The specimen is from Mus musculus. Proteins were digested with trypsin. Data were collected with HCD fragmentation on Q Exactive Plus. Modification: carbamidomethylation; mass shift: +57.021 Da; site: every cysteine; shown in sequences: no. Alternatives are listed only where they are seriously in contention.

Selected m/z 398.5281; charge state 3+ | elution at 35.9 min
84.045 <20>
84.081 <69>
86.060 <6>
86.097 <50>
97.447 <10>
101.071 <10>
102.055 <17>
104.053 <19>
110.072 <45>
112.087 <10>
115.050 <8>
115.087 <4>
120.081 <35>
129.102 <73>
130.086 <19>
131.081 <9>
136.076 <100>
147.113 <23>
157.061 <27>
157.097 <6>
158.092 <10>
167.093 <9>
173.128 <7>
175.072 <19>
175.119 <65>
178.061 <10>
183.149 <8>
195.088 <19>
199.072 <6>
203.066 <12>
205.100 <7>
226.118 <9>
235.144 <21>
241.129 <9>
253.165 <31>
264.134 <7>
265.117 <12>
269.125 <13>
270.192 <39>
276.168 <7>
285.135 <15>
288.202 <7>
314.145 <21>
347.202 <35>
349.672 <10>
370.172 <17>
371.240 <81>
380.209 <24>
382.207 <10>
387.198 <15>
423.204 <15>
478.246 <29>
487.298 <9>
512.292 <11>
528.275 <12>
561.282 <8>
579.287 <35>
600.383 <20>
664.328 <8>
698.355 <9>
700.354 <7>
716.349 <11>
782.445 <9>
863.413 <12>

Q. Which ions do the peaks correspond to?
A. [(175.119, "y1"), (276.168, "y2"), (347.202, "y3"), (478.246, "y4"), (579.287, "y5"), (863.413, "y7"), (203.066, "b2"), (716.349, "b6"), (158.092, "y1-NH3"), (561.282, "y5-H2O"), (423.204, "y7-H2O++"), (349.672, "b6-H2O++"), (175.072, "a2"), (84.081, "imm(K-NH3)"), (104.053, "imm(M)"), (110.072, "imm(H)"), (112.087, "imm(R-NH3)"), (120.081, "imm(F)")]

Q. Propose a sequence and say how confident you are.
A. SDKFHTMATR
Conf.: very high, 99%

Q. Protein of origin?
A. Signal-induced proliferation-associated 1-like protein 3 (Sipa1l3, G3X9J0), residues 804 to 813.

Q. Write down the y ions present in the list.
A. y1, y2, y3, y4, y5 and y7.

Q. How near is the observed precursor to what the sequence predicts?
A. Expected m/z 398.5292; deviation -2.9 ppm.